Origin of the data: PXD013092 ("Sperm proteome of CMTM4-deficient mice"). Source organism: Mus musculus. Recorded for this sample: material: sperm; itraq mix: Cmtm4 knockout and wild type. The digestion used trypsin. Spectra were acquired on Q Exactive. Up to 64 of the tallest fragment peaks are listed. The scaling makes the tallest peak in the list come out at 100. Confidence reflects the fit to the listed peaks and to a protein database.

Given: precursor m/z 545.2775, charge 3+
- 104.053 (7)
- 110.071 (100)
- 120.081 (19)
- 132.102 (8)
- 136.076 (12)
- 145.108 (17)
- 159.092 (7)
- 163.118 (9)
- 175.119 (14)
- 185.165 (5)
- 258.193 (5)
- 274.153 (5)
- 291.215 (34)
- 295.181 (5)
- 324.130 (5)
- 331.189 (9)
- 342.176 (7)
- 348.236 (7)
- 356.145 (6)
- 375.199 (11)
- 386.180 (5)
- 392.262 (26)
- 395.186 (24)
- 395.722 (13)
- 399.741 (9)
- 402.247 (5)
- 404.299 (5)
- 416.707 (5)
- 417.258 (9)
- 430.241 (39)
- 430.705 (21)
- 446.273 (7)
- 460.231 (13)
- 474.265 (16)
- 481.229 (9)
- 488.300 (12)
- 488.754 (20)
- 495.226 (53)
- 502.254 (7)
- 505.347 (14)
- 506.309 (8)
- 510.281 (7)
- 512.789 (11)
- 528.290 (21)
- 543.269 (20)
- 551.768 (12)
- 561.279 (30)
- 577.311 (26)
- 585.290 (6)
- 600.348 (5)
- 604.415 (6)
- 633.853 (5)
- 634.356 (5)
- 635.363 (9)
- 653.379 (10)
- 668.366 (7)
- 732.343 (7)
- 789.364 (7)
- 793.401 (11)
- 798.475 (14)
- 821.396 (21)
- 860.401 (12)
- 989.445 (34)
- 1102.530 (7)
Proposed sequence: [iTRAQ4plex]-GHYTEGAELVDSVL, 0.99
Mods: an iTRAQ 4-plex tag on the N-terminus
Molecular formula: C69[13C]3H112N17[15N]O25
Theoretical neutral mass: 1632.8117 Da
Precursor mass error: -0.6 ppm
Explained intensity: 37%
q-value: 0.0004
Termini: one end was not made by the enzyme
Residues whose order the peaks leave open: G1-Y3, T4-E5, V10-V13
Peak annotations: imm. H (110.071); y1 (132.102); imm. Y (136.076); whole tag (145.108); b6-H2O++ (386.180); b6++ (395.186); b7++ (430.705); b8++ (495.226); b3 (502.254); b9++ (551.768); b4-H2O (585.290); b5 (732.343); b6 (789.364); b7 (860.401); b8 (989.445); b9 (1102.530)